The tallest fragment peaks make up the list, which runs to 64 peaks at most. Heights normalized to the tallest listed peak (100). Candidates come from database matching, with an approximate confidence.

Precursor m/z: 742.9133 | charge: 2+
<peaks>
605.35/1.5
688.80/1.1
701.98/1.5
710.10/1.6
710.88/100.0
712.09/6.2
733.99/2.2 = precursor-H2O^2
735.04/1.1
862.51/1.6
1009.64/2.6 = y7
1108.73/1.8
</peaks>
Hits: {"(tmt)-M(ox)VFGAETQK(tmt)": "90%"}
Mods: a TMT 6/10/11-plex tag on the N-terminus, oxidation on M1 and a TMT 6/10/11-plex tag on K9; Precursor mass error: +0.7 ppm; Matched intensity: 4%; Observed mass: 1483.812 Da

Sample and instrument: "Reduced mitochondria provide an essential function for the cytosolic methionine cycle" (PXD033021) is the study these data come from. The sample was taken from Paratrimastix pyriformis. Experimental condition: material: cells; tmt channels: differential centrifugation subcellular fractions (LOPIT). Digest: trypsin. The measurements used Orbitrap Fusion as the mass spectrometer and CID for fragmentation. Fragment tolerance: 0.5 m/z.